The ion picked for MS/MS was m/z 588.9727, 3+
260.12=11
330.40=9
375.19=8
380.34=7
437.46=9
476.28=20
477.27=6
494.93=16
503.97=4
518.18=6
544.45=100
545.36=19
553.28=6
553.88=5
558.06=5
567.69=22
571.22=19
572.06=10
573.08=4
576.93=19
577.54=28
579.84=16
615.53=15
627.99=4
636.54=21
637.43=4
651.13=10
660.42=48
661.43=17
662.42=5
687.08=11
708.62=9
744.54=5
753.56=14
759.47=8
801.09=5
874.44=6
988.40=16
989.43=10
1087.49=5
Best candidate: EGYDADKLNVALTDIK (very strong)
Modified residues: none | Elemental formula: C77H125N19O28 | Calculated mass: 1763.8941 Da | Mass error: +1.2 ppm | Share of listed intensity explained: 74% | Backbone bonds with an ion: 9 of 15 | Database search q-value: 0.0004 | Neutral mass: 1763.896 Da | Stretches of unproven order: E1-Y3, D4-A5, K7-L8, A11-L12, I15-K16
Peak annotations: 260.12 -> y2, 375.19 -> y3, 380.34 -> y7^2, 437.46 -> y8^2, 476.28 -> y4, 477.27 -> y4 13C, 494.93 -> b9-H2O^2, 503.97 -> b9^2, 518.18 -> b5-H2O, 544.45 -> b10-H2O^2, 553.28 -> b10^2, 558.06 -> y10^2, 579.84 -> b11-H2O^2, 615.53 -> y11^2, 636.54 -> b12-H2O^2, 651.13 -> b6 or y12^2, 660.42 -> y6, 661.43 -> y6 13C, 687.08 -> b13-H2O^2, 708.62 -> y13^2, 744.54 -> b14-H2O^2, 753.56 -> b14^2, 759.47 -> y7, 801.09 -> b15-H2O^2, 874.44 -> b8-H2O, 988.40 -> b9-H2O, 989.43 -> b9-H2O 13C, 1087.49 -> b10-H2O

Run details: The study's record names Streptococcus agalactiae FSL S3-026 and Streptococcus dysgalactiae subsp. equisimilis SK1249. Digestion enzyme: trypsin. Expect fragment mass errors of up to 0.5 m/z.